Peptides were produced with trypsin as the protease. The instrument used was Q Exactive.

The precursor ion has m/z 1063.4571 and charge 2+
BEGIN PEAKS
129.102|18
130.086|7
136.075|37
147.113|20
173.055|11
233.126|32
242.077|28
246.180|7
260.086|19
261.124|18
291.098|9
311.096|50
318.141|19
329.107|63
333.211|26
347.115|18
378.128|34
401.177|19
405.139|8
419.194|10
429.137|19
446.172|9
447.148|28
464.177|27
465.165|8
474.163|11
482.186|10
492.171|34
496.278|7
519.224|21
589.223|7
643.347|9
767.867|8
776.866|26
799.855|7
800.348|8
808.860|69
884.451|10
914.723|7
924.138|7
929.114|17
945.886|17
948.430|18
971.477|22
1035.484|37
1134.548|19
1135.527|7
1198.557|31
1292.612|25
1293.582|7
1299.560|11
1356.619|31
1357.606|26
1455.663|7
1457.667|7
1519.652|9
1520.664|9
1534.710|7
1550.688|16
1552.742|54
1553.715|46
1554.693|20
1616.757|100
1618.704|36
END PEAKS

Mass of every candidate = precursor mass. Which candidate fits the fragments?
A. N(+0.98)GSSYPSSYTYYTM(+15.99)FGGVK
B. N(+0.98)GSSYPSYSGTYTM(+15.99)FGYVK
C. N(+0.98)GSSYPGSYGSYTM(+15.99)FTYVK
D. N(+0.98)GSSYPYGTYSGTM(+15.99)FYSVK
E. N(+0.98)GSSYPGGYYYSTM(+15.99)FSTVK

Selected: D, N(+0.98)GSSYPYGTYSGTM(+15.99)FYSVK. Compare the matched b and y ions: 8 for A, 8 for B, 8 for C, 14 for D and 8 for E.

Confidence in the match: 98%
Marked peaks:
129.102	y(1)-H2O
130.086	y(1)-NH3
136.075	Imm-Y
147.113	y(1)
173.055	b(2)
233.126	internal YP-CO
242.077	b(3)-H2O
246.180	y(2)
260.086	b(3)
261.124	internal YP
329.107	b(4)-H2O
333.211	y(3)
347.115	b(4)
419.194	internal PYGT
492.171	b(5)-H2O
496.278	y(4)
589.223	b(6)-H2O
643.347	y(5)
776.866	y(14)-CH4SO++
799.855	y(14)-H2O++
800.348	y(14)-NH3++
808.860	y(14)++
884.451	y(8)-CH4SO
971.477	y(9)-CH4SO
1035.484	y(9)
1134.548	y(10)-CH4SO
1198.557	y(10)
1292.612	y(12)-CH4SO
1356.619	y(12)
1519.652	y(13)
1520.664	y(13) M+1
1616.757	y(14)